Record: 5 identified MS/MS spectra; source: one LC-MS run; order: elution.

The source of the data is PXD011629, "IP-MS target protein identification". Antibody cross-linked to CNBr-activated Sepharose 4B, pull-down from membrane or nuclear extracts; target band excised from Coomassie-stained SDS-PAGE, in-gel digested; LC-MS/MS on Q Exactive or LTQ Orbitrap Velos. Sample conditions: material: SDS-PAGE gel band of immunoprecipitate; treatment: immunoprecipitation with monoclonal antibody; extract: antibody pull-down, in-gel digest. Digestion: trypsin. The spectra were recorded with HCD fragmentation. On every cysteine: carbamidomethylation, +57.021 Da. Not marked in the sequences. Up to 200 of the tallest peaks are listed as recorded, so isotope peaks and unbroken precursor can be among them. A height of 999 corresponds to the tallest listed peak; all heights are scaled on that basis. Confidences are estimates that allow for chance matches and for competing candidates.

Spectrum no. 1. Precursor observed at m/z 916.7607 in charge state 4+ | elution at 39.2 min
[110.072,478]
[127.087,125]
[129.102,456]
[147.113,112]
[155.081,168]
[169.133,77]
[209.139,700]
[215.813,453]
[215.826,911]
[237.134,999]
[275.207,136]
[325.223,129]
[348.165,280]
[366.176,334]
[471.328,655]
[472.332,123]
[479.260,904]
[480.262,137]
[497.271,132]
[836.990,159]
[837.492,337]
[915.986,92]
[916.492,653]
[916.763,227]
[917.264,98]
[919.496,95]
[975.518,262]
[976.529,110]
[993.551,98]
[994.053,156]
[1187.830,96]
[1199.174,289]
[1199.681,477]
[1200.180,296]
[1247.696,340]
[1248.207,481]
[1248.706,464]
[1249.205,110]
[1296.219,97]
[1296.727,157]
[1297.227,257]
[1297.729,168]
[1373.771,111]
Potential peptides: {"HVEIPKDVGPPPPVSKPSEPRPSPEPQISIPVKK via the M+1 peak": 0.90}
PTMs: none
Precursor neutral mass: 3663.014 Da (M+1 peak)
Peak annotations: y1 (147.113); y2 (275.207); y4 (471.328); y15 2+ (836.990); y18 2+ (993.551); y22 2+ (1199.174); y23 2+ (1247.696); y24 2+ (1296.219); b2 (237.134); b3 (366.176); b4 (479.260); b9 (975.518); y1-H2O (129.102); b3-H2O (348.165); a2 (209.139); GP-CO internal (127.087); GP internal (155.081); PVK internal (325.223); PKDVG internal (497.271); immonium H (110.072); y4 13C (472.332); b4 13C (480.262); y15 2+ 13C (837.492); b9 13C (976.529); y18 2+ 13C (994.053); y22 2+ 13C (1199.681); y22 2+ 13C2 (1200.180); y23 2+ 13C (1248.207); y23 2+ 13C2 (1248.706); y23 2+ 13C3 (1249.205); y24 2+ 13C (1296.727); y24 2+ 13C2 (1297.227); y24 2+ 13C3 (1297.729)

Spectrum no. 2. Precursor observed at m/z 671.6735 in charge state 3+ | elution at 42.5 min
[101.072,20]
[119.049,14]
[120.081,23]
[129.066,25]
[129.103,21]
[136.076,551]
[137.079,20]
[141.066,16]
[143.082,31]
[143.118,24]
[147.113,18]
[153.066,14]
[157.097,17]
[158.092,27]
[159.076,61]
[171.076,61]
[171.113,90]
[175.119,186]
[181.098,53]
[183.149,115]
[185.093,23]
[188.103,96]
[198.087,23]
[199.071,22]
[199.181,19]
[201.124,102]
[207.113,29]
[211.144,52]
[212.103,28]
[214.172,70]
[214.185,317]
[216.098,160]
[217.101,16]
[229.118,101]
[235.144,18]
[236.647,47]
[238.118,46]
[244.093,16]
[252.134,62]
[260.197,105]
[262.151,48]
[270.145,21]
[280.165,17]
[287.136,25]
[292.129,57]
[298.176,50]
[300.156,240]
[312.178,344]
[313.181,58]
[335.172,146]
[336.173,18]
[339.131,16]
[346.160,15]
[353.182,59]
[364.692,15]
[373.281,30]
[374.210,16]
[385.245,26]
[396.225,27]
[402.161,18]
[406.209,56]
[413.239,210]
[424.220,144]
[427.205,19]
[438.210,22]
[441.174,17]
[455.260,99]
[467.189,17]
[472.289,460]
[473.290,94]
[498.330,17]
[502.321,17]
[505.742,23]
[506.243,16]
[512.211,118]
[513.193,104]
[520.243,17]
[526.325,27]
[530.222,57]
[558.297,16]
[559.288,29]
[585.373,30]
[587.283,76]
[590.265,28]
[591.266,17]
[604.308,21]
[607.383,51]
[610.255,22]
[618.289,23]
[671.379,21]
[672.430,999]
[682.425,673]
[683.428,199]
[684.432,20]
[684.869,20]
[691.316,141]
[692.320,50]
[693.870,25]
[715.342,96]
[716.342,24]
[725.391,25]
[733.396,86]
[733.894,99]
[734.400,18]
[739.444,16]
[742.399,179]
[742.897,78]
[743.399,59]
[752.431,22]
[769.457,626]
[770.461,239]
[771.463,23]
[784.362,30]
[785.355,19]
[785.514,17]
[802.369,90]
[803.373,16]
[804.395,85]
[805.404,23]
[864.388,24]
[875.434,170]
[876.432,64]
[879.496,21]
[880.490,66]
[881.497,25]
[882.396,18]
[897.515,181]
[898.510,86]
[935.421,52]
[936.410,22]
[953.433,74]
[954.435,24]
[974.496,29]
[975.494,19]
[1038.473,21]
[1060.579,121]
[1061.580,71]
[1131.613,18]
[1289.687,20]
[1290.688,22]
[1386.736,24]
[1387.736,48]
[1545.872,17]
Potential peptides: {"NTN(deam)AGAPPGTAYQSPLPLSR": 0.95}
PTMs: deamidation on N3
Precursor neutral mass: 2011.999 Da
Peak annotations: y1 (175.119); y2 (262.151); y4 (472.289); y4 2+ (236.647); y5 (585.373); y6 (682.425); y7 (769.457); y8 (897.515); y9 (1060.579); y10 (1131.613); y12 (1289.687); y13 (1386.736); y13 2+ (693.870); y14 2+ (742.399); b2 (216.098); b4 (402.161); b6 (530.222); b10 (882.396); b11 (953.433); y1-NH3 (158.092); y4-NH3 (455.260); y7-NH3 (752.431); y8-NH3 (880.490); y13-H2O 2+ (684.869); y14-H2O 2+ (733.396); b2-H2O (198.087); b2-NH3 (199.071); b5-H2O (441.174); b6-H2O (512.211); b6-NH3 (513.193); b10-H2O (864.388); b11-H2O (935.421); b11-NH3 (936.410); a2 (188.103); AG internal (129.066); GT-H2O internal (141.066); SP-CO internal (157.097); GT internal (159.076); PL-CO internal (183.149); SP internal (185.093); LS internal (201.124); PL internal (211.144); N(deam)AG internal (244.093); PPG internal (252.134); SPL-H2O internal (280.165); YQ internal (292.129); SPL internal (298.176); PPGT internal (353.182); PPGTA internal (424.220); PPGTAY internal (587.283); PGTAYQ internal (618.289); immonium Q (101.072); immonium Y (136.076); immonium Y 13C (137.079); b2 13C (217.101); y4 13C (473.290); y6 13C (683.428); y6 13C2 (684.432); y14-H2O 2+ 13C (733.894); y14-H2O 2+ 13C2 (734.400); y14 2+ 13C (742.897); y14 2+ 13C2 (743.399); y7 13C (770.461); y7 13C2 (771.463); y8-NH3 13C (881.497); b11 13C (954.435); y9 13C (1061.580); y12 13C (1290.688)

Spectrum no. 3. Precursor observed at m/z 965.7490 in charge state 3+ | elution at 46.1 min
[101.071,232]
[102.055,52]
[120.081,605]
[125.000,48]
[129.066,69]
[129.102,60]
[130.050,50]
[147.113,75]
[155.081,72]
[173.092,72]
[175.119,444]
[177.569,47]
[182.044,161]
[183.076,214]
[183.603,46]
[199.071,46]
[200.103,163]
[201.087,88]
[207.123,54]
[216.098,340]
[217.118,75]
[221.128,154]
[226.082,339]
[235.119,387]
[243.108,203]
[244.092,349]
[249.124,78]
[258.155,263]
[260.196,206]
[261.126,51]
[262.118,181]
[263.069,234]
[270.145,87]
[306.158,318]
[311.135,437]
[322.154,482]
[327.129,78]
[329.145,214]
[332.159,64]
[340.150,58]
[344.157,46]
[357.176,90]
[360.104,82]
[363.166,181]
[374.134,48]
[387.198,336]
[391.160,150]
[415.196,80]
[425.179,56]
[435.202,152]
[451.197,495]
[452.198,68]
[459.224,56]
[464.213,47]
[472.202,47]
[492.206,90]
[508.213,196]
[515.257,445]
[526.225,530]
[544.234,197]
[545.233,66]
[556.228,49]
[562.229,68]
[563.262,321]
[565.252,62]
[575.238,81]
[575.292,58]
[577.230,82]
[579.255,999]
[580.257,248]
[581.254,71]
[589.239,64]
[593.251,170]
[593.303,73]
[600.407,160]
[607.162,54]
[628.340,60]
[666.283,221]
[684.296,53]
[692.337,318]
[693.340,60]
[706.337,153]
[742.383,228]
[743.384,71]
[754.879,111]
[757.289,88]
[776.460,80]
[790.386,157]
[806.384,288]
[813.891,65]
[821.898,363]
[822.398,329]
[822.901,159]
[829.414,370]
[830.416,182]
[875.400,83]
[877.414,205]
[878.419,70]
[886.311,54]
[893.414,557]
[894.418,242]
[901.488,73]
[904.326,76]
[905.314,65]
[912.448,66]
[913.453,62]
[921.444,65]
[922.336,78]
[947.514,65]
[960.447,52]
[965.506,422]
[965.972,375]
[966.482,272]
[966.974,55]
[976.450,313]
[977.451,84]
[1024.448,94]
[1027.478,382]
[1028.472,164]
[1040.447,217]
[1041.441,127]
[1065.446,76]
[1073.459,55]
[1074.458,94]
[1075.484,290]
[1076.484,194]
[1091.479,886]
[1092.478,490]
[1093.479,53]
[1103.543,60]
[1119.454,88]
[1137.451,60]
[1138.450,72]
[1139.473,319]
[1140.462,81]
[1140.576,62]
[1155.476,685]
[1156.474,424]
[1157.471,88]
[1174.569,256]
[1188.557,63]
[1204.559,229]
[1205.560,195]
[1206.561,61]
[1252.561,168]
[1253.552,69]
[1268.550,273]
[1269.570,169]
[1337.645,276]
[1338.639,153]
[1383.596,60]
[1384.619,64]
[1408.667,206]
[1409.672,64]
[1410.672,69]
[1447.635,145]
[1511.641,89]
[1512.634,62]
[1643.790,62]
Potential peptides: {"EAQNTCAM(ox)LTTFNEIDM(diox)SNIQEMR": 0.90}
PTMs: oxidation on M8 and dioxidation on M17
Precursor neutral mass: 2894.225 Da
Peak annotations: y1 (175.119); y2 (306.158); y3 (435.202); y4 (563.262); y6 (790.386); y7 (877.414); y8 (1040.447); y9 (1155.476); y10 (1268.550); y12 (1511.641); y23 2+ (1383.596); b2 (201.087); b3 (329.145); b5 (544.234); b8 (922.336); y9-H2O (1137.451); y9-NH3 (1138.450); b2-H2O (183.076); b3-H2O (311.135); b4-H2O (425.179); b5-H2O (526.225); b7-H2O (757.289); b8-H2O (904.326); b8-NH3 (905.314); b10-NH3 (1119.454); a1 (102.055); a2 (173.092); QNT internal (344.157); NEI internal (357.176); TFN internal (363.166); FNE internal (391.160); TTFN internal (464.213); NEID internal (472.202); TFNE internal (492.206); immonium Q (101.071); immonium F (120.081); b5 13C (545.233); y7 13C (878.419); y9 13C (1156.474); y9 13C2 (1157.471); y12 13C (1512.634)

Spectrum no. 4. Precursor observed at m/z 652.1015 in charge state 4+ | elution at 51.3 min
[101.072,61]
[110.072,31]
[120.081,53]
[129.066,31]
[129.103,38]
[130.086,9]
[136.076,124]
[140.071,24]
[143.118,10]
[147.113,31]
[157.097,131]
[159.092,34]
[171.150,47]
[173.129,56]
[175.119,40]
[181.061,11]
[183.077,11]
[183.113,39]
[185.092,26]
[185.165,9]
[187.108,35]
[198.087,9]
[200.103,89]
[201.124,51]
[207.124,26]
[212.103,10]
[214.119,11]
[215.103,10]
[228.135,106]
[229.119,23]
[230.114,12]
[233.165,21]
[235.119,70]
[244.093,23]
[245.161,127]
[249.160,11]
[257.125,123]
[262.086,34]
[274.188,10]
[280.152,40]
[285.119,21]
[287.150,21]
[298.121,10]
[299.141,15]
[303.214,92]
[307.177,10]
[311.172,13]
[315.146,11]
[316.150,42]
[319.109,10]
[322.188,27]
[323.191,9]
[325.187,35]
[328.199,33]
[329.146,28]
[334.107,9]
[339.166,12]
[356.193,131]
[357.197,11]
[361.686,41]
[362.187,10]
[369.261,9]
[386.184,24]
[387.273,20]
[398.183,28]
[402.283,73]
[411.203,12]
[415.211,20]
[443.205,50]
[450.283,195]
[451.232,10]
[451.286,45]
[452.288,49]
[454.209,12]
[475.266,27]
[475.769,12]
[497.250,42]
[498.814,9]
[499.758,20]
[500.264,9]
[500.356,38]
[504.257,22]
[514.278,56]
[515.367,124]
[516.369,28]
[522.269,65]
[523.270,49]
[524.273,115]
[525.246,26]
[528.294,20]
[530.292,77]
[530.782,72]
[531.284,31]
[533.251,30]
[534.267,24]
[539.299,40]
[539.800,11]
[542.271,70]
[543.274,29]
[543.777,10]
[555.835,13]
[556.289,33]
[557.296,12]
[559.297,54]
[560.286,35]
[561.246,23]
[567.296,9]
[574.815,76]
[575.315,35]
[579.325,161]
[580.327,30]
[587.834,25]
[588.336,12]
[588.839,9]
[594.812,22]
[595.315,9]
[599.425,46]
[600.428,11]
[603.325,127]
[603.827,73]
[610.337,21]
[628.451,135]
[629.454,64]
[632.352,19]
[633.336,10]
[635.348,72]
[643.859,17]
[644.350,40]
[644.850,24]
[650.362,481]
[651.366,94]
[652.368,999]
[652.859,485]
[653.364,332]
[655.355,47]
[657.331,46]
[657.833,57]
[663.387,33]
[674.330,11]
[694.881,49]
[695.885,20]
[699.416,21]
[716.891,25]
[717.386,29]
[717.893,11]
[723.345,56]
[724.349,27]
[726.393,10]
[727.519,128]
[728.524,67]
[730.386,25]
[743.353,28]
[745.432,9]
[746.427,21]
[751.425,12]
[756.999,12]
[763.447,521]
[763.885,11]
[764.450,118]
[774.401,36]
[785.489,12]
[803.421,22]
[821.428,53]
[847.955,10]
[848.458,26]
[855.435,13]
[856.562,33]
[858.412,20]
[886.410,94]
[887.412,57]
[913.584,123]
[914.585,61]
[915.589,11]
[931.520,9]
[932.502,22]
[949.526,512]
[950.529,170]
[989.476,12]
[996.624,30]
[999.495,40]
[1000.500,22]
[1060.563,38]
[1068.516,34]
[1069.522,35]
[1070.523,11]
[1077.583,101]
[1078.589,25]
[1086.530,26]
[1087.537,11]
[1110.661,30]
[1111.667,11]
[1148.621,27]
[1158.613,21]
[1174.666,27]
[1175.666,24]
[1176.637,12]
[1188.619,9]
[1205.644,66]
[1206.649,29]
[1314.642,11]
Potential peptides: {"QTIPHYYLSIDVNM(ox)GEVLLVRK via the M+1 peak": 0.99}
PTMs: oxidation on M14
Precursor neutral mass: 2604.377 Da (M+1 peak)
Peak annotations: y1 (147.113); y2 (303.214); y3 (402.283); y4 (515.367); y5 (628.451); y6 (727.519); y7 (856.562); y8 (913.584); y10 (1174.666); y10 2+ (587.834); y12 2+ (694.881); y13 2+ (751.425); y14 3+ (530.292); b2 (230.114); y1-H2O (129.103); y1-NH3 (130.086); y9-CH4SO (996.624); y10-CH4SO (1110.661); y10-CH4SO 2+ (555.835); y10-NH3 2+ (579.325); b2-H2O (212.103); b3-H2O (325.187); b5-H2O (559.297); b5-NH3 (560.286); b5-H2O 2+ (280.152); b6-NH3 (723.345); b6-H2O 2+ (361.686); b7-NH3 (886.410); b8-NH3 (999.495); b8-H2O 2+ (499.758); b9-NH3 (1086.530); b11-NH3 (1314.642); b11-H2O 2+ (657.331); b13-H2O 2+ (763.885); a1 (101.072); SID internal (316.150); NM(ox)G internal (319.109); DVN internal (329.146); M(ox)GE internal (334.107); LVR internal (369.261); PHY internal (398.183); PHYY internal (561.246); PHYYL internal (674.330); immonium H (110.072); immonium Y (136.076); b6-H2O 2+ 13C (362.187); b8-H2O 2+ 13C (500.264); y4 13C (516.369); y10 2+ 13C (588.336); y10 2+ 13C2 (588.839); y5 13C (629.454); b11-H2O 2+ 13C (657.833); b6-NH3 13C (724.349); y6 13C (728.524); b7-NH3 13C (887.412); y8 13C (914.585); y8 13C2 (915.589); b8-NH3 13C (1000.500); b9-NH3 13C (1087.537); y10-CH4SO 13C (1111.667); y10 13C (1175.666)

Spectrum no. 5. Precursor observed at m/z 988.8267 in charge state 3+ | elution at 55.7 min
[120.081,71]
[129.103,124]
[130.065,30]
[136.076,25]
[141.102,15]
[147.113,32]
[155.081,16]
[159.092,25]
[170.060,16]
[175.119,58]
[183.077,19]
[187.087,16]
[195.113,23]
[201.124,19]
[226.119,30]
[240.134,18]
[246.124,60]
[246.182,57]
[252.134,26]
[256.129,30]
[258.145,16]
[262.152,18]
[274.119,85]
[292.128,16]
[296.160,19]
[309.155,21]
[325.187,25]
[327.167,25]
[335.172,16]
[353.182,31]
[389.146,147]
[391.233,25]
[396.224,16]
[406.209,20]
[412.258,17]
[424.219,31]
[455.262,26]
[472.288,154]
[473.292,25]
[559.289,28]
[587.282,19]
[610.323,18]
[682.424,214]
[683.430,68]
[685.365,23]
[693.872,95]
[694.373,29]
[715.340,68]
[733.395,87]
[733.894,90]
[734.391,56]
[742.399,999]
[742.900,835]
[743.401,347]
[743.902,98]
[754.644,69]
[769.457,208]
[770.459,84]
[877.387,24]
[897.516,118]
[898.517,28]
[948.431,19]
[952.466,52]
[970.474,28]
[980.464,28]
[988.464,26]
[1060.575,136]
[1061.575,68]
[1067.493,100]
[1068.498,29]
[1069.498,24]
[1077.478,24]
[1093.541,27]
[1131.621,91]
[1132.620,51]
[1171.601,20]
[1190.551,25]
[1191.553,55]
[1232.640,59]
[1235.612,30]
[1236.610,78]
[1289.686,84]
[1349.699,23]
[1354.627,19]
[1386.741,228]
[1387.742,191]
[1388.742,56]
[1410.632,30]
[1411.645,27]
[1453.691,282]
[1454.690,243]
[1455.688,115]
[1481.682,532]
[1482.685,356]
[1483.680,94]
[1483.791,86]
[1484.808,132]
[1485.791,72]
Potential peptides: {"SWDIFFRN(deam)TNAGAPPGTAYQSPLPLSR": 0.90, "SWDIFFRNTN(deam)AGAPPGTAYQSPLPLSR": 0.10}
These differ only in where the modification sits.
PTMs: deamidation on N8
Precursor neutral mass: 2963.458 Da
Peak annotations for the first candidate: y1 (175.119); y2 (262.152); y4 (472.288); y6 (682.424); y7 (769.457); y8 (897.516); y9 (1060.575); y10 (1131.621); y12 (1289.686); y13 (1386.741); y13 2+ (693.872); y14 (1483.791); y14 2+ (742.399); b2 (274.119); b3 (389.146); b7 (952.466); b8 (1067.493); b12 (1410.632); b13 (1481.682); b22 2+ (1190.551); y4-NH3 (455.262); y13-NH3 2+ (685.365); y14-H2O 2+ (733.395); a2 (246.124); a13 (1453.691); PG internal (155.081); PP internal (195.113); LS internal (201.124); GAP internal (226.119); PPG internal (252.134); PGT internal (256.129); YQ internal (292.128); PGTA internal (327.167); PPGT internal (353.182); PPGTA internal (424.219); PPGTAY internal (587.282); immonium F (120.081); immonium Y (136.076); immonium W (159.092); y4 13C (473.292); y6 13C (683.430); y13 2+ 13C (694.373); y14-H2O 2+ 13C (733.894); y14-H2O 2+ 13C2 (734.391); y14 2+ 13C (742.900); y14 2+ 13C2 (743.401); y14 2+ 13C3 (743.902); y7 13C (770.459); y8 13C (898.517); y9 13C (1061.575); b8 13C (1068.498); b8 13C2 (1069.498); y10 13C (1132.620); y13 13C (1387.742); y13 13C2 (1388.742); b12 13C (1411.645); a13 13C (1454.690); a13 13C2 (1455.688); b13 13C (1482.685); b13 13C2 (1483.680)